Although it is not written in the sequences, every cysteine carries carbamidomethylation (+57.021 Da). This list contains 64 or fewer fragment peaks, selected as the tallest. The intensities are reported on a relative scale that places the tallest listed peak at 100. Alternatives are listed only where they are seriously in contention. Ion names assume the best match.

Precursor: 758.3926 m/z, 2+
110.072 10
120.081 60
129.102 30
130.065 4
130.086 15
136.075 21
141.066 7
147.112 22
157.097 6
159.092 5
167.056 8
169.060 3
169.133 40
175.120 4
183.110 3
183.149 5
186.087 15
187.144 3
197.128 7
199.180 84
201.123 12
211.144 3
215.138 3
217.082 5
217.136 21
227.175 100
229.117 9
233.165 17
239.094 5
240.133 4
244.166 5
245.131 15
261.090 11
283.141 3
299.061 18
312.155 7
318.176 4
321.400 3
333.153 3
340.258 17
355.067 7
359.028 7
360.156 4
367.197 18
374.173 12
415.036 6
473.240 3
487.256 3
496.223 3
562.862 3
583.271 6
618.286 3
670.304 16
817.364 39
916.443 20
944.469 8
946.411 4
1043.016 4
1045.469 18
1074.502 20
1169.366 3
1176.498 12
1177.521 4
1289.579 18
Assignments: 147.112 -> y1 +K; 367.197 -> y3 +GY; 583.271 -> y5 +SE; 670.304 -> y6 +S; 817.364 -> y7 +F; 916.443 -> y8 +V; 227.175 -> b2 +IL; 340.258 -> b3 +L; 129.102 -> y1-H2O; 130.086 -> y1-NH3; 199.180 -> a2; 201.123 -> internal EV-CO; 217.082 -> internal SE; 217.136 -> internal LM-CO; 229.117 -> internal EV; 245.131 -> internal LM; 261.090 -> internal ME; 360.156 -> internal MEV; 374.173 -> internal LME; 473.240 -> internal LMEV; 487.256 -> internal LLME; 120.081 -> Imm-F; 136.075 -> Imm-Y
Possible peptides: {"ILLMEVFSSEGYK": "99%"}
Formula: C70H110N14O21S | Monoisotopic mass: 1514.7691 Da | Intensity explained: 63% | Bond coverage: 8 of 12 | Precursor neutral mass: 1514.771 Da

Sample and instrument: Enzymatic digestion was performed using trypsin. Mass spectrometer: Q Exactive. The software merged each recognised isotope cluster into one peak at charge 1.